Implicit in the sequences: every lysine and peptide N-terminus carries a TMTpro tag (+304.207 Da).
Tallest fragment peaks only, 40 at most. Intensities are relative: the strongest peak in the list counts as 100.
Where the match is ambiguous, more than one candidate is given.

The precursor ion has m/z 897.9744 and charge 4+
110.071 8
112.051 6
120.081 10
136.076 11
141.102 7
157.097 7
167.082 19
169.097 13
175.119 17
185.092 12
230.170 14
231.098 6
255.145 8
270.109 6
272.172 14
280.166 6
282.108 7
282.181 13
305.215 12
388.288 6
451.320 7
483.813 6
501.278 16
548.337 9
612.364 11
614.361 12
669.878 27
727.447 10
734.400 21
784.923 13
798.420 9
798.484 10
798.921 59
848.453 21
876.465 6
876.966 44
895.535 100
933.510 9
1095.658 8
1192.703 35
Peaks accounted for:
175.119,y1 +R
272.172,y2 +P
501.278,y4 +TQ
614.361,y5 +L
727.447,y6 +L
798.484,y7 +A
895.535,y8 +P
1192.703,y11 +PSL
483.813,b3^2 +KTQ
1095.658,b4 +E
548.337,b4^2
612.364,b5^2 +Q
669.878,b6^2 +D
734.400,b7^2 +E
798.921,b8^2 +E
848.453,b9^2 +V
876.966,b10^2 +G
933.510,b11^2 +L
255.145,y2-17
141.102,int(PA-28)
157.097,int(VG)
167.082,int(PS-18)
169.097,int(PA)
185.092,int(PS)
231.098,int(TE)
282.181,int(LPA)
305.215,tag ion
Best hit: KTQEQDEEVGLGTEEDPSLPALLTQPR
Confidence: 0.99
Lower-ranked matches: n/a
PTMs: only the fixed ones
Chemical formula: C142[13C]14H256N36[15N]4O55
Matched intensity: 83%
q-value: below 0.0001
Source protein: DNA-directed RNA polymerase I subunit RPA1 (POLR1A, O95602)
Organism: Homo sapiens
Measured neutral mass: 3587.868 Da
Stretches of unproven order: K1-Q3, G12-D16, P17-L19, T24-Q25

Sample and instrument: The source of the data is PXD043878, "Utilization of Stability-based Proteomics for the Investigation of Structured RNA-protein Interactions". Species sampled: Homo sapiens. The proteins had been digested by trypsin. Tandem mass spectra were obtained on Orbitrap Exploris 480 by means of HCD fragmentation.